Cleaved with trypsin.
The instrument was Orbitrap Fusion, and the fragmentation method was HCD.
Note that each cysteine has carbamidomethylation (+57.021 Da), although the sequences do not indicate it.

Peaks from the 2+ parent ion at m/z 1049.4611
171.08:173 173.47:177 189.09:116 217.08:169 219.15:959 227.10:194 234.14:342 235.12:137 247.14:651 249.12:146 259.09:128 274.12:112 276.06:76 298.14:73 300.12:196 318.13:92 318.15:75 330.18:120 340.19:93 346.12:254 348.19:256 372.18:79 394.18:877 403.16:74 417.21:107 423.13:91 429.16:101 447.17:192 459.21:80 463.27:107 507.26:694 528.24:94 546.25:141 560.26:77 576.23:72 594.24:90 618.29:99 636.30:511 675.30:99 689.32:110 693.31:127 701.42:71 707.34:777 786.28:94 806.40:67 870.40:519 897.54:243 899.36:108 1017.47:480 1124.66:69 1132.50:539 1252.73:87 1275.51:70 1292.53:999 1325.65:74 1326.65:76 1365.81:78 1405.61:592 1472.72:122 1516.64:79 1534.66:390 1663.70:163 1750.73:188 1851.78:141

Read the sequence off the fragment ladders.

The precursor's neutral mass is 2096.908 Da, given m/z 1049.4611 and charge 2+.

The y ladder begins at 19.018 (water plus a proton) and is read from the C-terminus:
y2 234.14: +215.12 = tentatively K + S, order unknown
y3 394.18: +160.04 = C(+57.02)
y4 507.26: +113.08 = L/I
y5 636.30: +129.04 = E
y6 707.34: +71.04 = A
y7 870.40: +163.06 = Y
y8 1017.47: +147.07 = F
y9 1132.50: +115.03 = D
y10 1292.53: +160.03 = C(+57.02)
y11 1405.61: +113.08 = L/I
y12 1534.66: +129.05 = E
y13 1663.70: +129.04 = E
y14 1750.73: +87.03 = S
y15 1851.78: +101.05 = T
MH+ minus the last y ion: 246.13 = tentatively F + V, order unknown

Take a proton (1.007) as the start and read the b series from the N-terminus:
b2 247.14: +246.13 = tentatively F + V, order unknown
b3 348.19: +101.05 = T
b ion 693.31: +345.12 = unidentified residues
b ion 806.40: +113.09 = L/I

Partial sequence: (246.13 Da)TSEELCDFYAELC(215.12 Da). I and L are not distinguished.

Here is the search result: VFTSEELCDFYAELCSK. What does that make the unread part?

246.13: VF, 246.137 by calculation
215.12: SK, 215.127 by calculation
Whole peptide: calculated 2096.907 Da, measured 2096.908.

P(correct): 99%
Matched peaks:
171.08,int TS-H2O
189.09,int TS
217.08,int SE
219.15,a2
234.14,y2
247.14,b2
249.12,int FT
259.09,int EE
274.12,int LC
276.06,int CD
300.12,int TSE-H2O
318.13,int TSE
330.18,b3-H2O
346.12,int SEE
348.19,b3
372.18,int EEL
394.18,y3
403.16,int ELC
417.21,b4-H2O
423.13,int CDF
447.17,int TSEE
459.21,int SEEL
507.26,y4
546.25,b5-H2O
618.29,y5-H2O
636.30,y5
675.30,b6-H2O
693.31,b6
707.34,y6
806.40,b7
870.40,y7
1017.47,y8
1132.50,y9
1275.51,y10-NH3
1292.53,y10
1405.61,y11
1516.64,y12-H2O
1534.66,y12
1663.70,y13
1750.73,y14
1851.78,y15